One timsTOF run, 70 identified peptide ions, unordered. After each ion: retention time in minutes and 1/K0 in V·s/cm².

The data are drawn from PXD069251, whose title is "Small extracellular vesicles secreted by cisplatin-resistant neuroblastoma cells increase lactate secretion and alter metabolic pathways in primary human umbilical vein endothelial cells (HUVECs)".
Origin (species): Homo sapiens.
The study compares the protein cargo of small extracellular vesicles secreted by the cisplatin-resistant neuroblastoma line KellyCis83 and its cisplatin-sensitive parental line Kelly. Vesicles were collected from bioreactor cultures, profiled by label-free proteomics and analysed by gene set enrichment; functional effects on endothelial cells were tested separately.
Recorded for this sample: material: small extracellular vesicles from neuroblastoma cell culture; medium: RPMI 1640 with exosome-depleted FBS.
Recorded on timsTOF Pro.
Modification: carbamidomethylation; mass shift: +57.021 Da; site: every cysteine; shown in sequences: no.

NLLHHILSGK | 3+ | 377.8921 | 22.3 min | 0.746
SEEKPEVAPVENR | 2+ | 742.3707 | 11.7 min | 0.980
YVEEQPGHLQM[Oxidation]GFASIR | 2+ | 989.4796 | 26.1 min | 1.152
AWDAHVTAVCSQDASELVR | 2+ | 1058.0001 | 31.0 min | 1.198
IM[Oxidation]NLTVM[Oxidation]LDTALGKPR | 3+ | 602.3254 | 33.9 min | 0.903
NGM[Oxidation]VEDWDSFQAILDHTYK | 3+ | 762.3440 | 46.4 min | 0.984
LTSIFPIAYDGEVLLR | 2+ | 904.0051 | 55.3 min | 1.139
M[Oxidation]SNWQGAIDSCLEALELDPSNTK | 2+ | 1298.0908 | 50.3 min | 1.323
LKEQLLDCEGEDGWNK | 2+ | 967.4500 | 26.3 min | 1.125
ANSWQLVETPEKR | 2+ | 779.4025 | 23.0 min | 1.054
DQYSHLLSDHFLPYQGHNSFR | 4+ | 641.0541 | 34.5 min | 0.945
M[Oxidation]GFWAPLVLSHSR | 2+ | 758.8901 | 38.5 min | 1.076
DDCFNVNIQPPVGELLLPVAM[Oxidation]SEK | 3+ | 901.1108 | 55.9 min | 0.980
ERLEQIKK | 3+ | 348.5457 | 8.9 min | 0.665
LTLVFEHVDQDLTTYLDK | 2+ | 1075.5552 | 49.1 min | 1.274
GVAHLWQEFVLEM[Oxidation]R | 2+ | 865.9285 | 42.4 min | 1.103
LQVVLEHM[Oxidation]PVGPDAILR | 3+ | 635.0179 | 36.9 min | 0.848
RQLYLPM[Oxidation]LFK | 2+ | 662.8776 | 36.3 min | 0.959
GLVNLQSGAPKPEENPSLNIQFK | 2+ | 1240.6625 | 37.1 min | 1.310
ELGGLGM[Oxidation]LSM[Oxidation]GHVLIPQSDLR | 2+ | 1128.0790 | 39.6 min | 1.282
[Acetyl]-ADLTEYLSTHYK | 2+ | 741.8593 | 35.1 min | 1.050
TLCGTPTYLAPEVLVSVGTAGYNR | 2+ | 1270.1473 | 49.9 min | 1.332
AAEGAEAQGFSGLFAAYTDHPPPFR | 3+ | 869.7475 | 46.8 min | 1.108
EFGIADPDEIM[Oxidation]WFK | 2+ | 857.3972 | 50.1 min | 1.078
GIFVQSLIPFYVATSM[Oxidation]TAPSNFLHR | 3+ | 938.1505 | 57.1 min | 1.033
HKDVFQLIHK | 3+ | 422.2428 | 17.0 min | 0.737
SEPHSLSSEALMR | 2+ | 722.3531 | 19.0 min | 0.983
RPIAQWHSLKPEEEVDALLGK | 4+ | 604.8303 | 36.2 min | 0.899
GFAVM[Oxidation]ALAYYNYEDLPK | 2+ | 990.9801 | 46.4 min | 1.199
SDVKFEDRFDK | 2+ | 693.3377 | 15.9 min | 0.964
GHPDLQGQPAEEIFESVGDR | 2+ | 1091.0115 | 36.5 min | 1.203
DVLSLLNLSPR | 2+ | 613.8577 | 51.3 min | 0.977
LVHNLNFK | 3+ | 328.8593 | 16.3 min | 0.691
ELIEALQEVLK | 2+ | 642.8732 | 49.8 min | 0.973
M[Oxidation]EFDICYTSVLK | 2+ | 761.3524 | 39.7 min | 1.031
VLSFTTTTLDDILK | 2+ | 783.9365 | 51.3 min | 1.075
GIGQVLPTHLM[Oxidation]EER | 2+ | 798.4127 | 27.1 min | 1.071
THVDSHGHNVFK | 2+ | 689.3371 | 7.6 min | 0.966
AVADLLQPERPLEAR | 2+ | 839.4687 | 31.2 min | 1.115
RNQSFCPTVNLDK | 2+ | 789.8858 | 20.6 min | 1.024
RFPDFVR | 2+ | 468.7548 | 23.3 min | 0.837
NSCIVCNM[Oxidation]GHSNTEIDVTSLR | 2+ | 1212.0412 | 26.7 min | 1.227
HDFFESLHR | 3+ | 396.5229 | 21.7 min | 0.729
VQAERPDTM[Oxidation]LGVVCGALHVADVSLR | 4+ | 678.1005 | 40.5 min | 0.998
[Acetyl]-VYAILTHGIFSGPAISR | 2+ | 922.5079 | 52.6 min | 1.178
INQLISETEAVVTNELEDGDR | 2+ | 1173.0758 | 53.0 min | 1.251
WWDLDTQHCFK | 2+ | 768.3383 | 33.8 min | 1.032
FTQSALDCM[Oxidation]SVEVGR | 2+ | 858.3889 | 25.4 min | 1.055
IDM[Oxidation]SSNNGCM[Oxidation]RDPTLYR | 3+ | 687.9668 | 14.7 min | 0.846
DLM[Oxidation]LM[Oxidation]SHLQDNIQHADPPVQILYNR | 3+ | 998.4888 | 39.5 min | 1.040
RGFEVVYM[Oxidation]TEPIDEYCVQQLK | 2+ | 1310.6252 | 38.4 min | 1.307
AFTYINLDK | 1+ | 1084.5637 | 31.1 min | 1.214
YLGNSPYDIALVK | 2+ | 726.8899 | 37.3 min | 1.021
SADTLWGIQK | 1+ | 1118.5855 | 28.8 min | 1.211
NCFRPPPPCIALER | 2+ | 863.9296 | 27.5 min | 1.100
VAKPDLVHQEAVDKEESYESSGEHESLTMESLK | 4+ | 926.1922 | 26.7 min | 1.116
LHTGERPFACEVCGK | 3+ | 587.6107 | 14.7 min | 0.824
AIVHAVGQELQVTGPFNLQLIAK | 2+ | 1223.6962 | 47.4 min | 1.353
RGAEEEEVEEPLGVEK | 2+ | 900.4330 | 20.5 min | 1.091
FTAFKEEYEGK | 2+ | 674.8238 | 18.3 min | 0.969
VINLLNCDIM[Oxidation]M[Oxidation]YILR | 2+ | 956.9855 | 52.9 min | 1.153
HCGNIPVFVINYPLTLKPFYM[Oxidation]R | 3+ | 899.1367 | 49.4 min | 1.064
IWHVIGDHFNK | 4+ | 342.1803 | 22.4 min | 0.720
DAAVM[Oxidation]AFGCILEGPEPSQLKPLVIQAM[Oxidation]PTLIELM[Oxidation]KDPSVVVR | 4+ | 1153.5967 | 55.5 min | 1.284
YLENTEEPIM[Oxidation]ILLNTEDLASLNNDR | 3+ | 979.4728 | 57.5 min | 1.022
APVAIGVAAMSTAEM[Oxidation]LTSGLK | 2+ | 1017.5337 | 54.3 min | 1.324
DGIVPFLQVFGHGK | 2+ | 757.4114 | 49.4 min | 1.075
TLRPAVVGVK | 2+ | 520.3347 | 15.5 min | 0.907
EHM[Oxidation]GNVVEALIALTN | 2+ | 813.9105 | 52.4 min | 1.056
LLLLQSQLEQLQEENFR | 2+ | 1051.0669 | 50.4 min | 1.204